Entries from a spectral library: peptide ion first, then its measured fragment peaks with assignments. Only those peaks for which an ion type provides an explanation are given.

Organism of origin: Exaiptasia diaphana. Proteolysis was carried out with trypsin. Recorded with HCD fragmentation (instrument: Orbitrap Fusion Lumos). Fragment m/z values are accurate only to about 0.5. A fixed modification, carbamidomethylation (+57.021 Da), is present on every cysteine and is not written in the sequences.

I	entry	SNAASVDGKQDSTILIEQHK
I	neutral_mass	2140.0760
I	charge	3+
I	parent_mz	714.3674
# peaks
m=202.09 h=999 <b2>,
m=273.09 h=745 <b3>,
m=284.17 h=351 <y2>,
m=541.19 h=642 <y4>,
m=654.33 h=724 <y5>,
m=655.36 h=394 <y5 iso1>,
m=767.37 h=788 <y6>,
m=768.32 h=457 <y6 iso1>,
m=806.41 h=524 <y14(2+)>,
m=856.10 h=367 <y15(2+)>,
m=880.40 h=381 <y7>,
m=899.55 h=971 <y16(2+)>,
m=935.05 h=814 <y17(2+)>,
m=970.59 h=724 <y18(2+)>
Certainty: 99%

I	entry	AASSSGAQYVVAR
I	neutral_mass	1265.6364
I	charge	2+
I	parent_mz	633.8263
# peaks
m=115.11 h=274 <a2>,
m=143.05 h=550 <b2>,
m=157.05 h=435 <y1-18>,
m=175.02 h=663 <y1>,
m=246.16 h=303 <y2>,
m=345.21 h=274 <y3>,
m=444.19 h=346 <y4>,
m=607.23 h=529 <y5>,
m=625.08 h=863 <precursor-18(2+)>,
m=735.34 h=643 <y6>,
m=806.36 h=284 <y7>,
m=863.32 h=999 <y8>,
m=864.36 h=350 <y8 iso1>,
m=950.39 h=788 <y9>,
m=951.38 h=445 <y9 iso1>,
m=1037.40 h=394 <y10>,
m=1038.38 h=282 <y10 iso1>,
m=1124.48 h=422 <y11>,
m=1125.43 h=258 <y11 iso1>
Certainty: 99%

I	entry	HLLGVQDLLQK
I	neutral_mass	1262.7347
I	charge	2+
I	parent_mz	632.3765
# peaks
m=147.10 h=338 <y1>,
m=223.09 h=800 <a2>,
m=233.15 h=343 <b2-18>,
m=251.14 h=999 <b2>,
m=346.20 h=308 <b3-18>,
m=623.46 h=371 <precursor-18(2+)>,
m=763.30 h=385 <b7>,
m=876.35 h=340 <b8>,
m=900.41 h=407 <y8>,
m=989.43 h=277 <b9>,
m=1013.48 h=966 <y9>,
m=1014.45 h=496 <y9 iso1>
Certainty: 99%

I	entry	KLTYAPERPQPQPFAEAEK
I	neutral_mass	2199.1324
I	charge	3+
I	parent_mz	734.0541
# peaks
m=129.09 h=730 <y1-18>,
m=136.04 h=124 <Imm-Y>,
m=147.11 h=161 <y1>,
m=242.06 h=122 <b2>,
m=258.11 h=111 <y2-18>,
m=276.08 h=134 <y2>,
m=343.17 h=115 <b3>,
m=347.14 h=101 <y3>,
m=705.39 h=141 <b12(2+)>,
m=791.29 h=142 <y7>,
m=812.50 h=488 <y14(2+)>,
m=848.02 h=350 <y15(2+)>,
m=929.55 h=416 <y16(2+)>,
m=971.14 h=111 <y17-18(2+)>,
m=980.13 h=999 <y17(2+)>,
m=1016.36 h=121 <y9>,
m=1036.67 h=406 <y18(2+)>
Certainty: 99%